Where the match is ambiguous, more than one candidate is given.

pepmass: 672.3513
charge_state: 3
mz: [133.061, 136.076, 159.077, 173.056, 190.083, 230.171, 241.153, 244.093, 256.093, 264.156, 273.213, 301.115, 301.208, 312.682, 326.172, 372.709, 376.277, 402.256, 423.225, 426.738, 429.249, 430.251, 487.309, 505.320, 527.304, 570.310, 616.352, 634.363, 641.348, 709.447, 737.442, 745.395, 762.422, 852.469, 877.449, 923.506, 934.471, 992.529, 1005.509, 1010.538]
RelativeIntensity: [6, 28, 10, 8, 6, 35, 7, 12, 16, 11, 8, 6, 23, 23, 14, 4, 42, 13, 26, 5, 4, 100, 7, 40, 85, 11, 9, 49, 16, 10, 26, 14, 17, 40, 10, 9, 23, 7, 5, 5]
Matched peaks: {"y1": 376.277, "y2": 505.320, "y3": 634.363, "y4": 762.422, "y5": 877.449, "y6": 934.471, "y7": 1005.509, "b1": 301.208, "b2": 430.251, "b3": 527.304, "b5": 737.442, "b6": 852.469, "b7": 923.506, "b8": 1010.538, "y2-H2O": 487.309, "y3-H2O": 616.352, "y4-NH3": 745.395, "y4-H2O^2": 372.709, "b8-H2O": 992.529, "a1": 273.213, "a2": 402.256, "a5": 709.447, "int. AS": 159.077, "int. GD": 173.056, "int. DQ": 244.093, "int. GDQ": 301.115, "int. PLN[Deamidated]": 326.172, "int. PPLN[Deamidated]": 423.225, "tag ion": 230.171}
Putative IDs:
1) [TMT6plex]-AEPPLN[Deamidated]ASAGDQEEK[TMT6plex] [99%]
PTMs: a TMT 6/10/11-plex tag on the N-terminus, deamidation on N6 and a TMT 6/10/11-plex tag on K15; Molecular formula: C80[13C]8H141N19[15N]2O32; Monoisotopic mass: 2014.0261 Da; Precursor error: +3.0 ppm; Share of listed intensity explained: 83%; Cleavages seen: 13 of 14; Protein match: Hypoxia up-regulated protein 1 (Hyou1, Q9JKR6); Location: 926-940; Neutral mass: 2014.032 Da

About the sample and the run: Taxonomy: Mus musculus. Conditions of this sample: strain: C57BL/6J; material: pancreatic islets.